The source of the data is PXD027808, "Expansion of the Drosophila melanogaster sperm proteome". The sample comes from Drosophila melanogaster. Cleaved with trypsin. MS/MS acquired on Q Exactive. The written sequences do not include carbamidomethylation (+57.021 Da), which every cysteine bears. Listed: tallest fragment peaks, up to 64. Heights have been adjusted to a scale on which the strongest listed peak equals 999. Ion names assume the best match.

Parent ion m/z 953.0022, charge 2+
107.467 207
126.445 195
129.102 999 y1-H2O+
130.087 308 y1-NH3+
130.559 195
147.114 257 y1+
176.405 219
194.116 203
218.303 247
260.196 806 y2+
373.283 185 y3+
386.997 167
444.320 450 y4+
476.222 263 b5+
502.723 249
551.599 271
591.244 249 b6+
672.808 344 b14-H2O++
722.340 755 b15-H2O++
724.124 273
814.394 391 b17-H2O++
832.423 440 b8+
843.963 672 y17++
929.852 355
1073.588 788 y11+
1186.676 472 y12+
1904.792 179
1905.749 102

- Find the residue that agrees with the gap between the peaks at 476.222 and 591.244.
  The match is aspartate (D): gap 115.022, residue mass 115.027.

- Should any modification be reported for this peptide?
  No modifications to list.

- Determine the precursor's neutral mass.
  From (m/z − 1.00728) × 2 we get 1903.990 Da.

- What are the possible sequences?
  MSSGLDKLDEAGASVAILK, probability 99%

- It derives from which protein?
  Male fertility factor kl3 (kl-3, A8Y5B7), residues 3166 to 3184.